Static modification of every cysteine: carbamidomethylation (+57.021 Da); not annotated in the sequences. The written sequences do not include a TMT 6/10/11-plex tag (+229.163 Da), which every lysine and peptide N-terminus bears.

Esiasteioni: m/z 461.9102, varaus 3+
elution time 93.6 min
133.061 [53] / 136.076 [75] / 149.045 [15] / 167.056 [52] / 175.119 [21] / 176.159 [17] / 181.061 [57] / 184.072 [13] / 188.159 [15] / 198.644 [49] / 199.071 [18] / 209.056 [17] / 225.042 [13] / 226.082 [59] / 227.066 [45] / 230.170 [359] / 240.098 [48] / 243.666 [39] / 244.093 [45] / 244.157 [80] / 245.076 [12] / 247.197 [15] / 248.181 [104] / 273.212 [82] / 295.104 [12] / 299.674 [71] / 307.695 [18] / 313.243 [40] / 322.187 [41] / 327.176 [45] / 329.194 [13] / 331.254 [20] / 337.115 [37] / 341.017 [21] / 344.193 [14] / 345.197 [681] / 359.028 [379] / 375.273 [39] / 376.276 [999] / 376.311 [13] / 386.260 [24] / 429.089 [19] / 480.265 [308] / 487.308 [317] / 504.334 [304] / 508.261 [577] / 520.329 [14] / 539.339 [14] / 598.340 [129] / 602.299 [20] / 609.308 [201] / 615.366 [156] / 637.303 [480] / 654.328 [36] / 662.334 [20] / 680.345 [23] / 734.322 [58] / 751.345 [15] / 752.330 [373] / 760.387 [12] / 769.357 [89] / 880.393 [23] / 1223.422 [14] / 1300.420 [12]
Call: DYEDQQK
Match probability: 98%
Modified residues: only the fixed ones
Chemical formula: C54[13C]8H96N12[15N]2O21
Bonds covered: 6 of 6
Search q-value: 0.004
Protein's organism: Homo sapiens
Measured neutral mass: 1382.709 Da
Order not shown by the fragments: none
Identified fragments: 136.08 Imm-Y | 227.07 int ED-H2O | 230.17 tag ion | 244.09 int DQ | 244.16 y2-NH3++ | 245.08 int ED | 345.20 b1 | 376.28 y1 | 480.27 a2 | 487.31 y2-NH3 | 504.33 y2 | 508.26 b2 | 609.31 a3 | 615.37 y3-NH3 | 637.30 b3 | 734.32 b4-H2O | 752.33 b4 | 880.39 b5

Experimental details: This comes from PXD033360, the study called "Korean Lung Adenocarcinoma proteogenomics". Organism of origin: Homo sapiens. Sample details: material: lung tissue; clinical group: never-smoker lung adenocarcinoma without EGFR or ALK alteration; extract: tryptic peptides, high-pH reversed-phase fraction, global proteome; fraction: 14. Proteins were cut into peptides with trypsin. The instrument in this experiment was Q Exactive; ions were fragmented by HCD.